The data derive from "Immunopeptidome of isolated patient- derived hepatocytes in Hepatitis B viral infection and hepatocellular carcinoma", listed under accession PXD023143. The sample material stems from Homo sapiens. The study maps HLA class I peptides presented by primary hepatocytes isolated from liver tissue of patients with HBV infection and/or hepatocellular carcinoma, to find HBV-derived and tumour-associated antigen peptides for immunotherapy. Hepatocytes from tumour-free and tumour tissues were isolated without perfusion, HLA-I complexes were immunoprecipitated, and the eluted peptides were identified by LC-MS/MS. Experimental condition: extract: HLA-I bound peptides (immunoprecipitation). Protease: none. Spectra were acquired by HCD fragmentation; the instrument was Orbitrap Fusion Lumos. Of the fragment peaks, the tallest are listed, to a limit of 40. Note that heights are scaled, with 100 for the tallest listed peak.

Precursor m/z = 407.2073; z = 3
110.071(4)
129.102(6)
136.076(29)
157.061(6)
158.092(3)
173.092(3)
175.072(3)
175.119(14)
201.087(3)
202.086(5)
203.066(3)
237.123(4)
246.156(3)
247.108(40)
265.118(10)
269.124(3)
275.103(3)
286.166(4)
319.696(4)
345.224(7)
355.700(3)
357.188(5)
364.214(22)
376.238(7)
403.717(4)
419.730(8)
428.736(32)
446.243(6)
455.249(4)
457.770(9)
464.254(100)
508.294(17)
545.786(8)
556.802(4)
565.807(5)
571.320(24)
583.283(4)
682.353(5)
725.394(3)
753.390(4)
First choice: EYAERPEVAR
Estimated confidence: secure, 99%
Modifications: none
Chemical formula: C52H82N16O18
Calculated mass: 1218.5993 Da
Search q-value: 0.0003
Protein match: Rho guanine nucleotide exchange factor 18 (ARHGEF18, Q6ZSZ5)
Taxon: Homo sapiens
Precursor neutral mass: 1218.600 Da
Residues whose order the peaks leave open: P6-E7
Assignments: y(1) at 175.119 | y(2) at 246.156 | y(3) at 345.224 | y(5) at 571.320 | y(5)(2+) at 286.166 | y(6)(2+) at 364.214 | y(7)(2+) at 428.736 | y(8)(2+) at 464.254 | y(9)(2+) at 545.786 | y(1)-NH3 at 158.092 | y(6)-NH3(2+) at 355.700 | y(7)-H2O(2+) at 419.730 | y(8)-H2O(2+) at 455.249 | b(2)-H2O at 275.103 | a(2) at 265.118 | int. AE-CO at 173.092 | int. AE at 201.087 | int. AER at 357.188 | imm. Y at 136.076